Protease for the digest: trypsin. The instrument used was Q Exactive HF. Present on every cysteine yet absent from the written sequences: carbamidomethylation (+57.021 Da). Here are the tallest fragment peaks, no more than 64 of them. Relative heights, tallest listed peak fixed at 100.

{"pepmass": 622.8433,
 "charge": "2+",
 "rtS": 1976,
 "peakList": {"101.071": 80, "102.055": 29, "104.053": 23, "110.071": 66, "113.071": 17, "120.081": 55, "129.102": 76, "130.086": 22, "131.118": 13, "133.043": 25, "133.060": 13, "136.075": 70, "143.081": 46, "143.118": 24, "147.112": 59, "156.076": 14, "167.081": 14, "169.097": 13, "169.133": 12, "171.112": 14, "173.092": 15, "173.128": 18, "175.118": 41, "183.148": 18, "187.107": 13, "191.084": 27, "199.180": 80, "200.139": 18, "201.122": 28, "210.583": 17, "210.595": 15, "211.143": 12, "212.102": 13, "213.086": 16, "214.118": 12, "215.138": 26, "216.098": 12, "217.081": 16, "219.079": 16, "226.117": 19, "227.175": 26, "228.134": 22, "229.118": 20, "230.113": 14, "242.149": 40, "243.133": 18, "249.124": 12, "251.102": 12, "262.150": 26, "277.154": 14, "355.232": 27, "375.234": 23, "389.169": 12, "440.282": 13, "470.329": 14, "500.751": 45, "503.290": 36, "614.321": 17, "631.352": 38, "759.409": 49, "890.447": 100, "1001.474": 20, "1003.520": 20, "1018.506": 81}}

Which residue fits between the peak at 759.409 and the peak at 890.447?
Observed 131.038, residue mass 131.040, matched to methionine (M).

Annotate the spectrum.
175.118 y1; 262.150 y2; 375.234 y3; 503.290 y4; 631.352 y5; 759.409 y6; 890.447 y7; 1018.506 y8; 227.175 b2; 355.232 b3; 1001.474 y8-17; 500.751 y8-18^2; 199.180 a2; 101.071 immonium Q; 104.053 immonium M

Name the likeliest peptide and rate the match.
* LLQMQQQLSR (99%)

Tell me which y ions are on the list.
y1, y2, y3, y4, y5, y6, y7 and y8.

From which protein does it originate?
Pericentriolar material 1 protein-like isoform X1 (LOC116292407, A0A6P8HI87, Actinia tenebrosa), residues 864 to 873.

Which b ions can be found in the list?
b2 and b3.

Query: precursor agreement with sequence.
Error +1.1 ppm vs. calculated m/z 622.8426.